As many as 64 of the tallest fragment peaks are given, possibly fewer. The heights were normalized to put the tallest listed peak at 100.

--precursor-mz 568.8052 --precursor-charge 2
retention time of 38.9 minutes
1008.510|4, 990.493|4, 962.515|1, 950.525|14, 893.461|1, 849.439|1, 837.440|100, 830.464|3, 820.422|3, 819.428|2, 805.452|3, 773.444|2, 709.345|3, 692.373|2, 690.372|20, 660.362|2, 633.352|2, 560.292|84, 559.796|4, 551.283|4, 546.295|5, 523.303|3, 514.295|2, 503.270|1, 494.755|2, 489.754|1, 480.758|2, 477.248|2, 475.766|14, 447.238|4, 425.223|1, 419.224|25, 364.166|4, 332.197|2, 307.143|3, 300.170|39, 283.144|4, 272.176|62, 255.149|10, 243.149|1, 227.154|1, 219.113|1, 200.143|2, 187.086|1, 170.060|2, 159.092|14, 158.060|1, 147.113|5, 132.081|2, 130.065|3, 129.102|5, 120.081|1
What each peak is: 120.081 is imm(F), 129.102 is y1-18, 147.113 is y1, 159.092 is imm(W), 272.176 is a2, 300.170 is b2, 307.143 is y2, 364.166 is y3, 419.224 is y7^2, 447.238 is b3, 475.766 is y8^2, 477.248 is y4, 559.796 is precursor-18^2, 560.292 is precursor-17^2, 633.352 is y5, 660.362 is b5, 690.372 is y6, 773.444 is b6, 830.464 is b7, 837.440 is y7, 950.525 is y8, 990.493 is b8
Candidate peptides:
#1 WLFGRIGC(cam)K | 99%
Chemical formula: C53H81N15O11S; Theoretical neutral mass: 1135.5961 Da; Order not shown by the fragments: none

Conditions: Sample details: run type: standard. Ions fragmented via HCD. Source: synthetic peptides.